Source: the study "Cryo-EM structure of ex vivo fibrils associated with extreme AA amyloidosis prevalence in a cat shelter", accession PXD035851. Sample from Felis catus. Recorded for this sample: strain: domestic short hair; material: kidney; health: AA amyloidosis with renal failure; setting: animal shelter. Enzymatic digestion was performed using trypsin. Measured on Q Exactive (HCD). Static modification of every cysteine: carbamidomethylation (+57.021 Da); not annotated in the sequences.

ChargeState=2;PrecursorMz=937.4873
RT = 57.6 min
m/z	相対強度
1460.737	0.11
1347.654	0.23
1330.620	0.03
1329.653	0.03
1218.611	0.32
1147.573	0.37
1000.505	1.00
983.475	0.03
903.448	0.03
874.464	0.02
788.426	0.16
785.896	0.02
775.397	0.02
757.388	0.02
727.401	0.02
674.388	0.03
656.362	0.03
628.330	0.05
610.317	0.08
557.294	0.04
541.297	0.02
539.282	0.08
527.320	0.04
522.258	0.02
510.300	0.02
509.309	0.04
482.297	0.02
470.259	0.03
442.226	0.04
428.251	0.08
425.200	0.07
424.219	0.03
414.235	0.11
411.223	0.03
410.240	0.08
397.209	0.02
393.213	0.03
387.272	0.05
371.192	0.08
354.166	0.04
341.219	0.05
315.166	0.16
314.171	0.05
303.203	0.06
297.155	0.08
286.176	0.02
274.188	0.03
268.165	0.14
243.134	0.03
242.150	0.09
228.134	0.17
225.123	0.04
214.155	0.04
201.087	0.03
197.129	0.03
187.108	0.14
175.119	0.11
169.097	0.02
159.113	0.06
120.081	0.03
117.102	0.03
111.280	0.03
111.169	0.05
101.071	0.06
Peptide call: VSVQLEAFPDNSAELVR (confidence 0.99)
Molecular formula: C82H132N22O28 | Matched intensity: 83% | Bonds covered: 13 of 16 | Taxon: Felis catus | Neutral mass: 1872.960 Da | Residues whose order the peaks leave open: V1-S2, S12-E14
Ion assignments:
y9 1000.505
y10 1147.573
y11 1218.611
y12 1347.654
internal-VQ 228.134
internal-SVQ 315.166
y7 788.426
b3-18 268.165
b2 187.108
y13 1460.737
b4 414.235
y1 175.119
internal-QL 242.150
internal-SVQL 428.251
internal-SVQ-18 297.155
internal-QLE 371.192
a2 159.113
immonium Q 101.071
internal-LEA 314.171
internal-VQL 341.219
y3 387.272
b5 527.320
internal-QLEA 442.226
internal-QL-28 214.155
b5-18 509.309
internal-LE-18 225.123
y2 274.188
internal-EA 201.087
y12-18 1329.653
internal-LE 243.134
y6 674.388
y8 903.448
y9-17 983.475
y12-17 1330.620
internal-VQLE 470.259
b6 656.362
immonium F 120.081
b7 727.401
b4-17 397.209
b3 286.176
b2-18 169.097
y14-18^2+ 785.896
b8 874.464